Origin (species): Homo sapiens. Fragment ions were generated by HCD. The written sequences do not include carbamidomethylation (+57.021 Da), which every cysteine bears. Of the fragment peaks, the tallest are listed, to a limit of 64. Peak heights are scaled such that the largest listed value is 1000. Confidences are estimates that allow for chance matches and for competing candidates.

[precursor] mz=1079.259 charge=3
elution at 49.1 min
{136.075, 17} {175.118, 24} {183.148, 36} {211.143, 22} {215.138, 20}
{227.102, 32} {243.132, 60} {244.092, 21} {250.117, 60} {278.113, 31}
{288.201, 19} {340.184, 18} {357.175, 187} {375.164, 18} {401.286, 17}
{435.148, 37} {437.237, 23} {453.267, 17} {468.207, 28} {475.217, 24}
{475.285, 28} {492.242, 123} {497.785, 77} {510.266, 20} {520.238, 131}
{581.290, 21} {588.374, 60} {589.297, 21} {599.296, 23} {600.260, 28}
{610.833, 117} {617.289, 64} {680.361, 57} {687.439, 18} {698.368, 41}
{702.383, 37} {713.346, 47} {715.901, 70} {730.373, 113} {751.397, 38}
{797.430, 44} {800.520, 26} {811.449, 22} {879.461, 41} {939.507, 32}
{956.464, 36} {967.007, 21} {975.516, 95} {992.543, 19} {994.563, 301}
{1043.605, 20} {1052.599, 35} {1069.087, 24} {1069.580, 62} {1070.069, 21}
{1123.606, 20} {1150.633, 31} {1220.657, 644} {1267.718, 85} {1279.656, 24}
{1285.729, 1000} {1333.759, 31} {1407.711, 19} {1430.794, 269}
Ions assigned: 136.075 immonium Y | 175.118 y1 | 215.138 a2 | 243.132 b2 | 288.201 y2 | 340.184 internal IPE | 357.175 internal LEN | 375.164 internal NYP | 401.286 y3 | 437.237 internal PIPE | 497.785 y9^2 | 520.238 internal LENY | 610.833 y11^2 | 715.901 y13^2 | 797.430 y14^2 | 967.007 y17-NH3^2 | 975.516 y17^2 | 994.563 y9 | 1123.606 y10 | 1220.657 y11 | 1430.794 y13
Match: (+42.01)-LSLVVHGPGDLRLENYPIPEPGPNEVLLR
Probability correct: 0.90
Calculated monoisotopic mass: 3234.7401 Da
Share of listed intensity explained: 46%
Bonds covered: 10 of 28
Source protein: Sorbitol dehydrogenase (SORD, Q00796)
Location: 10-38
Protein's organism: Homo sapiens
Neutral mass: 3234.755 Da
Residues whose order the peaks leave open: L1-S2, L3-R12, L13-N15, P17-I18, P21-V26